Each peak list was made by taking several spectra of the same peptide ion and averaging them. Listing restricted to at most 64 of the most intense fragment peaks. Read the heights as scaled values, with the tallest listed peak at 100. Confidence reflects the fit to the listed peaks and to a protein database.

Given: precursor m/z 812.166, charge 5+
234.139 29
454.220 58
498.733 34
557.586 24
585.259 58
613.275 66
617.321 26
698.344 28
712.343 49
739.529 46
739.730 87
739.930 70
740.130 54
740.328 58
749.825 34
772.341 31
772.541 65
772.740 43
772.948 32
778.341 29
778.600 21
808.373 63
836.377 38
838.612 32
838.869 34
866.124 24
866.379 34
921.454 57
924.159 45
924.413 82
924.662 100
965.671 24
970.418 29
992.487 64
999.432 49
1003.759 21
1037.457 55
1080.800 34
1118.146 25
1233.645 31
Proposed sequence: EAYPDIQMISNC[+57.0215]DGSSRPLDHPADLYDFHVYTDSK
Match probability: 0.60
Peak assignments: 234.14 -> y(2) | 498.73 -> y(8)^2 | 557.59 -> y(14)^3 | 613.28 -> y(5) | 712.34 -> y(6) | 739.53 -> y(32)^5 | 739.73 -> y(32)^5 13C | 739.93 -> y(32)^5 13C2 | 740.13 -> y(32)^5 13C3 | 778.34 -> y(13)-H2O^2 | 970.42 -> y(25)^3 | 999.43 -> y(26)^3 | 1080.80 -> y(28)^3

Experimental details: The biological material was derived from Zea mays. Spectra were acquired by CID fragmentation.